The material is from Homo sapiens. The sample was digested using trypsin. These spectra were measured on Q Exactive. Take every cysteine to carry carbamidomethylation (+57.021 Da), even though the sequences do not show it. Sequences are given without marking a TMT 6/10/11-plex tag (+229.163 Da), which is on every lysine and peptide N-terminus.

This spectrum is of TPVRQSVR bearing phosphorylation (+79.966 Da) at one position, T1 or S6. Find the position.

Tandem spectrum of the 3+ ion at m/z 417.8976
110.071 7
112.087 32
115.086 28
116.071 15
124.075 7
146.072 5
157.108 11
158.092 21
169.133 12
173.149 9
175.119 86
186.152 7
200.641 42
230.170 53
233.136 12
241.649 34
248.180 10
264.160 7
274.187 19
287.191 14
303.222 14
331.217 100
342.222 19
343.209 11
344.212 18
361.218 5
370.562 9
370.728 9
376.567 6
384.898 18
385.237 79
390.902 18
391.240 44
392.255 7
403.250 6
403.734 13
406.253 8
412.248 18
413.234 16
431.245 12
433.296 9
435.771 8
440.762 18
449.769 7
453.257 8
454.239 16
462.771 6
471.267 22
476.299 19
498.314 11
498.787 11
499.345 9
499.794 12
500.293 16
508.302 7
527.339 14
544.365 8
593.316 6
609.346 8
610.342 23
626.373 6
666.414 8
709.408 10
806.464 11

On the basis of b(1) at 331.217, b(4)^2 at 342.222 and b(3) at 527.339, the site that fits is S6, not T1. TPVRQS[Phospho]VR, with S6 as the site.

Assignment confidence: secure
Fragment matches: 112.087 immonium R-17; 157.108 y(1)-18; 158.092 y(1)-17; 175.119 y(1); 230.170 intact tag; 274.187 y(2); 303.222 a(1); 331.217 b(1); 342.222 b(4)^2; 343.209 y(3)-98; 385.237 parent-98^3; 406.253 b(5)^2; 412.248 y(7)-98^2; 440.762 b(6)-98^2; 471.267 y(4)-98; 499.345 a(3); 527.339 b(3); 666.414 b(4)-17